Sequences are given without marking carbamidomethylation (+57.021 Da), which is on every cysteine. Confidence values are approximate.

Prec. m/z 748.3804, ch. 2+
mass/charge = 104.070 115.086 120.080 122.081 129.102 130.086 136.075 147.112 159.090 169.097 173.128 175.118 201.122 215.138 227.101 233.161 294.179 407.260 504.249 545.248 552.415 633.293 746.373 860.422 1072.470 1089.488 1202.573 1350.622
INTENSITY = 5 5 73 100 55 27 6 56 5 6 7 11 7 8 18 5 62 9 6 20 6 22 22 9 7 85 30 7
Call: ARFEELNNDLFK, 99%
Modifications: none; Formula: C67H102N18O21; Monoisotopic mass: 1494.7467 Da; Explained intensity: 71%; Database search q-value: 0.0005; Precursor neutral mass: 1494.746 Da
Ions assigned:
y(1)	147.11
y(2)	294.18
y(3)	407.26
b(4)	504.25
b(5)	633.29
b(6)	746.37
b(7)	860.42
b(9)	1089.49
b(9)^2	545.25
b(10)	1202.57
y(1)-18	129.10
y(1)-17	130.09
b(9)-17	1072.47
immonium F	120.08

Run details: Sample conditions: organism: marine phytoplankton community (marine metagenome); material: seawater particulate biomass on GFF filter; setting: coastal Antarctic surface ocean, shipboard incubation. Peptides were produced with trypsin as the protease. Spectrometer: Orbitrap Fusion.